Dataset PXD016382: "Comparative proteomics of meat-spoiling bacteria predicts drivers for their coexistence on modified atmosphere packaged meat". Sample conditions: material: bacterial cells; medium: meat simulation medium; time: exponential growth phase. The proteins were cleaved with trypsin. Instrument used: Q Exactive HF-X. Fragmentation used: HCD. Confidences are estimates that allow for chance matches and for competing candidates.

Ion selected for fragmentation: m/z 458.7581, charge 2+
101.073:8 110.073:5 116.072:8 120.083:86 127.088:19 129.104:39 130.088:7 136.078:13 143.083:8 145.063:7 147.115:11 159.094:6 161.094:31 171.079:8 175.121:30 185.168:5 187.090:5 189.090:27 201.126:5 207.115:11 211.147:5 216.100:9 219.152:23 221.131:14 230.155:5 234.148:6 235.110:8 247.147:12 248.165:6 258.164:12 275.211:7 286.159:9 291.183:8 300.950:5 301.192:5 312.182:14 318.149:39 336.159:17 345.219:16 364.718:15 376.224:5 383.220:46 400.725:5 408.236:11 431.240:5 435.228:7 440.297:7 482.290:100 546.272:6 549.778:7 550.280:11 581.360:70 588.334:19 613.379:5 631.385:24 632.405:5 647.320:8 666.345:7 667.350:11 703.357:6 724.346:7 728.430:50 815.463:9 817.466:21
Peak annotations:
y1 +R	175.12
y2 +H	312.18
y3 +A	383.22
y4 +V	482.29
y5 +V	581.36
y5++	291.18
y6 +F	728.43
y6++	364.72
y7 +S	815.46
y7++	408.24
b2 +TS	189.09
b3 +F	336.16
b4 +V	435.23
b2-H2O	171.08
b3-H2O	318.15
a2	161.09
int SF-CO	207.12
int FV-CO	219.15
int SF	235.11
int FV	247.15
imm(H)	110.07
imm(F)	120.08
Top hit: TSFVVAHR
Confidence: near certain
Mods: none
Bonds covered: 7 of 7
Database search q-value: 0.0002